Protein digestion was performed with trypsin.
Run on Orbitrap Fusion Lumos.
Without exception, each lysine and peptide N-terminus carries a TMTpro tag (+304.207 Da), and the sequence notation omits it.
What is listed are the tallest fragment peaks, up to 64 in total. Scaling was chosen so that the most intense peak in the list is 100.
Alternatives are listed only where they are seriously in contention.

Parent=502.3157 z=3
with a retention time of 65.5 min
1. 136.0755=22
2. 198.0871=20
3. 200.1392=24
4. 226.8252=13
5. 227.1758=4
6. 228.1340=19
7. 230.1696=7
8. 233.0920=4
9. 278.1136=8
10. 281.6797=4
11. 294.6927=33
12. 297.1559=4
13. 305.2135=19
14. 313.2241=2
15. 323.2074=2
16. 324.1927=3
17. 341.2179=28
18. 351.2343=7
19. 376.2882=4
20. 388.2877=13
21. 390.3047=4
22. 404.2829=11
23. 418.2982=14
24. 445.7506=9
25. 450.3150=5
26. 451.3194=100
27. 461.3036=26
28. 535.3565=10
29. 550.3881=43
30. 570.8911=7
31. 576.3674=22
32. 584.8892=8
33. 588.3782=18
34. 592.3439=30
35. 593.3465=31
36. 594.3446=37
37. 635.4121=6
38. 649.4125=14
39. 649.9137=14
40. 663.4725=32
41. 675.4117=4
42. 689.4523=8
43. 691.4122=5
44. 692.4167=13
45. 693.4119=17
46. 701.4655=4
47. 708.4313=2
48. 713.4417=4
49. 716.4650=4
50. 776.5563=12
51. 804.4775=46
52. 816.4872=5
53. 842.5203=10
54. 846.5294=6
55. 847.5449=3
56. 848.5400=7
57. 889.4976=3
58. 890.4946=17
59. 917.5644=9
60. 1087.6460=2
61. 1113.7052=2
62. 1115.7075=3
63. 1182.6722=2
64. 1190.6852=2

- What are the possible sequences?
  - LSALDLHK (confident, 99%)

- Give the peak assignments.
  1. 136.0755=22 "n/a"
2. 198.0871=20 "n/a"
3. 200.1392=24 "n/a"
4. 226.8252=13 "n/a"
5. 227.1758=4 "n/a"
6. 228.1340=19 "n/a"
7. 230.1696=7 "n/a"
8. 233.0920=4 "n/a"
9. 278.1136=8 "n/a"
10. 281.6797=4 "n/a"
11. 294.6927=33 "y2^2"
12. 297.1559=4 "n/a"
13. 305.2135=19 "whole tag"
14. 313.2241=2 "n/a"
15. 323.2074=2 "n/a"
16. 324.1927=3 "n/a"
17. 341.2179=28 "n/a"
18. 351.2343=7 "y3^2"
19. 376.2882=4 "n/a"
20. 388.2877=13 "n/a"
21. 390.3047=4 "a1"
22. 404.2829=11 "n/a"
23. 418.2982=14 "b1"
24. 445.7506=9 "n/a"
25. 450.3150=5 "n/a"
26. 451.3194=100 "y1"
27. 461.3036=26 "n/a"
28. 535.3565=10 "n/a"
29. 550.3881=43 "n/a"
30. 570.8911=7 "n/a"
31. 576.3674=22 "b3"
32. 584.8892=8 "n/a"
33. 588.3782=18 "y2"
34. 592.3439=30 "n/a"
35. 593.3465=31 "n/a"
36. 594.3446=37 "n/a"
37. 635.4121=6 "n/a"
38. 649.4125=14 "n/a"
39. 649.9137=14 "n/a"
40. 663.4725=32 "n/a"
41. 675.4117=4 "n/a"
42. 689.4523=8 "b4"
43. 691.4122=5 "n/a"
44. 692.4167=13 "n/a"
45. 693.4119=17 "n/a"
46. 701.4655=4 "y3"
47. 708.4313=2 "n/a"
48. 713.4417=4 "n/a"
49. 716.4650=4 "n/a"
50. 776.5563=12 "n/a"
51. 804.4775=46 "b5"
52. 816.4872=5 "y4"
53. 842.5203=10 "n/a"
54. 846.5294=6 "n/a"
55. 847.5449=3 "n/a"
56. 848.5400=7 "n/a"
57. 889.4976=3 "n/a"
58. 890.4946=17 "n/a"
59. 917.5644=9 "b6"
60. 1087.6460=2 "y7"
61. 1113.7052=2 "n/a"
62. 1115.7075=3 "n/a"
63. 1182.6722=2 "n/a"
64. 1190.6852=2 "n/a"

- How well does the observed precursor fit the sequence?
  Computed m/z 502.3163, giving -1.2 ppm error.

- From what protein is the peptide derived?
  Putative amidase (Bd2708, Q6MJR1), residues 7 to 14.